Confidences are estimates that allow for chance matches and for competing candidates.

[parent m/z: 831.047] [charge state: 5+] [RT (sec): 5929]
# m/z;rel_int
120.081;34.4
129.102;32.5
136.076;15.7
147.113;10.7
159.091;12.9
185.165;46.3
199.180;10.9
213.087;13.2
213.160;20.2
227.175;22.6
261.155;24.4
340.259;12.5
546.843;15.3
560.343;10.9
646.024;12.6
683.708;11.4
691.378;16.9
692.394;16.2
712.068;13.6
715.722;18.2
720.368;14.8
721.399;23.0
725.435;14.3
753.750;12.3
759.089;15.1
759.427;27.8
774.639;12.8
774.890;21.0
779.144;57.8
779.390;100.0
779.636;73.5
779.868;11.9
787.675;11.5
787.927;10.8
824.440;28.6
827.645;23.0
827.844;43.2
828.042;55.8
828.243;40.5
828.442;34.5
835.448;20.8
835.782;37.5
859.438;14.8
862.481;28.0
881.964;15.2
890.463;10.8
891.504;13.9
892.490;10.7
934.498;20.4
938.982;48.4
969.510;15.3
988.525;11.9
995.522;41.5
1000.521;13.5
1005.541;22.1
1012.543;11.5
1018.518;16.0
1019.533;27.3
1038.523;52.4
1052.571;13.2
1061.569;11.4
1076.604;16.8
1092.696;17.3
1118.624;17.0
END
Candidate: VDRLAGIINFQRPKDPNNLLNDWSQKLNSLMSLVNK
Chance of being right: 90%
Next best: none in contention
Modifications: none | Calculated monoisotopic mass: 4150.2110 Da | Backbone bonds with an ion: 15 of 35 | Protein's organism: Homo sapiens | Residues whose order the peaks leave open: V1-I7, I8-R12, P13-D15, P16-N18, W23-K26, S29-L30, S32-V34
Assignments:
- 120.081: F immonium
- 129.102: y1-H2O
- 147.113: y1
- 159.091: W immonium
- 261.155: y2
- 560.343: y5
- 683.708: b18+++
- 691.378: y6
- 692.394: b12++
- 721.399: b19+++
- 725.435: b7
- 759.089: b20+++
- 759.427: b20+++ 13C
- 824.440: y14++
- 827.645: parent-NH3^5
- 827.844: parent-NH3^5 13C
- 828.042: parent-NH3^5 13C2
- 828.243: parent-NH3^5 13C3
- 835.448: b22+++
- 835.782: b22+++ 13C
- 862.481: b15++
- 881.964: y15++
- 891.504: y8
- 938.982: y16++
- 988.525: y9-NH3
- 995.522: y17++
- 1005.541: y9
- 1118.624: y10

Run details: This sample is of Homo sapiens origin. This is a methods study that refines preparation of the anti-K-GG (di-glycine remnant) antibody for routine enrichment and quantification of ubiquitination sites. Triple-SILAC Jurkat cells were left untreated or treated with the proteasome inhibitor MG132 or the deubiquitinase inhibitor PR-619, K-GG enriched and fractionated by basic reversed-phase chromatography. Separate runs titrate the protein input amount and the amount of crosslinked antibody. Sample conditions: extract: K-GG peptide immunoprecipitation; dose: 15 mg protein input. Protein digestion was performed with trypsin. The fragmentation method was HCD.